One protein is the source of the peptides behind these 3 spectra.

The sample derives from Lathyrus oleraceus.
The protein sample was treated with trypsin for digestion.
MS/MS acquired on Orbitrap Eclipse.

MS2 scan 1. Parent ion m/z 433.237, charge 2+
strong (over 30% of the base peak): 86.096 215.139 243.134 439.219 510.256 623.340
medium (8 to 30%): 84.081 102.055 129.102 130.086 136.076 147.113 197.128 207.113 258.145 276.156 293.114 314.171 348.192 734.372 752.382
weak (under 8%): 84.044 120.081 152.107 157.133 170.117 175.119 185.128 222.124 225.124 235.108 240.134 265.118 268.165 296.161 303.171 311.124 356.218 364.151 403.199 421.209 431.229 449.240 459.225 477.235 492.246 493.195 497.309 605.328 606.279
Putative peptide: LEIAYEK
Confidence in the match: near certain
What each peak is:
mz,ion
86.10,imm(L/I)
215.14,a2
623.34,y5
510.26,y4
243.13,b2
439.22,y3
136.08,imm(Y)
276.16,y2
258.15,y2-H2O
752.38,y6
147.11,y1
129.10,y1-H2O
207.11,internal-AY-CO
293.11,internal-YE
102.06,imm(E)
348.19,internal-IAY
84.08,imm(K-NH3)
734.37,y6-H2O
130.09,y1-NH3
314.17,internal-EIA
84.04,imm(E-H2O)
235.11,internal-AY
185.13,internal-IA
265.12,internal-YE-CO
477.24,internal-EIAY
364.15,internal-AYE
296.16,internal-EIA-H2O
157.13,internal-IA-CO
303.17,y5-H2O++
225.12,b2-H2O
356.22,b3
492.25,y4-H2O
605.33,y5-H2O
421.21,y3-H2O

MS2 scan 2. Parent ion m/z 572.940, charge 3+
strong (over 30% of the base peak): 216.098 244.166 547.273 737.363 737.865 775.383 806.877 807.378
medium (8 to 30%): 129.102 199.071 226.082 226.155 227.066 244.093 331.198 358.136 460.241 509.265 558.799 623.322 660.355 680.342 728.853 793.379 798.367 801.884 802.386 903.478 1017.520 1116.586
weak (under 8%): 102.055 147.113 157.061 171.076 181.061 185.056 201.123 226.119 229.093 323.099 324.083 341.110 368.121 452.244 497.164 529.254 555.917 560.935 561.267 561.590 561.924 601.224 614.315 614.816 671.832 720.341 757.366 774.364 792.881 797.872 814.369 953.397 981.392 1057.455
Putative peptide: NENNEVNKDISESPK
Confidence in the match: near certain
What each peak is:
mz,ion
547.27,y5
737.87,y13++ iso1
737.36,y13++
244.17,y2
775.38,y7
216.10,a2
660.36,y6
331.20,y3
1017.52,y9
680.34,y12++
244.09,b2
728.85,y13-NH3++
802.39,y14++ iso1
226.08,b2-H2O
509.27,y9++
801.88,y14++
129.10,y1-H2O
558.80,y10++
793.38,y14-NH3++
903.48,y8
358.14,b3
1116.59,y10
226.16,y2-H2O
623.32,y11++
227.07,b2-NH3
460.24,y4
614.82,y11-H2O++ iso1
792.88,y14-H2O++
614.32,y11-H2O++
229.09,internal-NN
671.83,y12-NH3++
452.24,y8++
102.06,imm(E)
147.11,y1
341.11,b3-NH3
201.12,internal-IS
1057.46,b9
601.22,b5

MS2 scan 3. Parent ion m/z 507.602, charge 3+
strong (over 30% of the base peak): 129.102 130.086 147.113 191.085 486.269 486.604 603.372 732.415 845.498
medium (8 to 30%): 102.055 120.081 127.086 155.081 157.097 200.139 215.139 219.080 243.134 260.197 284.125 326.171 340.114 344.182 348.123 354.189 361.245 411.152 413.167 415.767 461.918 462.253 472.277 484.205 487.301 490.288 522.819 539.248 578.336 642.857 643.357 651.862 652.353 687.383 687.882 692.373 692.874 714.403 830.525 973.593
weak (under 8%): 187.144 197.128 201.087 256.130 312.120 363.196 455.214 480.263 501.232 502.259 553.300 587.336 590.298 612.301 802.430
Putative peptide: M[Oxidation]AEEAKLELETLK
Confidence in the match: near certain
What each peak is:
mz,ion
129.10,y1-H2O
732.42,y6
845.50,y7
486.60,parent-CH4SO+++ iso1
603.37,y5
147.11,y1
486.27,parent-CH4SO+++
130.09,y1-NH3
191.09,a2
361.25,y3
490.29,y4
484.21,b5-CH4SO
260.20,y2
243.13,internal-LE
215.14,internal-TL
643.36,y11-H2O++ iso1
714.40,y6-H2O
578.34,y10-H2O++
687.88,y12++ iso1
642.86,y11-H2O++
219.08,b2
651.86,y11++
284.13,b3-CH4SO
687.38,y12++
200.14,internal-AK
413.17,b4-CH4SO
522.82,y9++
348.12,b3
102.06,imm(E)
487.30,y8++
472.28,y4-H2O
344.18,internal-LET
973.59,y8
326.17,internal-LET-H2O
155.08,b2-CH4SO
201.09,internal-AE
587.34,y10++
197.13,internal-TL-H2O
612.30,b6-CH4SO
187.14,internal-TL-CO

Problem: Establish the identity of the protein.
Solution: SLH domain-containing protein (KIW84_012805, A0A9D5BIE7, Pisum sativum).

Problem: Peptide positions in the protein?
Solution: NENNEVNKDISESPK (413-427), MAEEAKLELETLK (718-730), LEIAYEK (773-779).

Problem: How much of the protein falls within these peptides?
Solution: Sequence coverage is 4% (35 of 983 residues).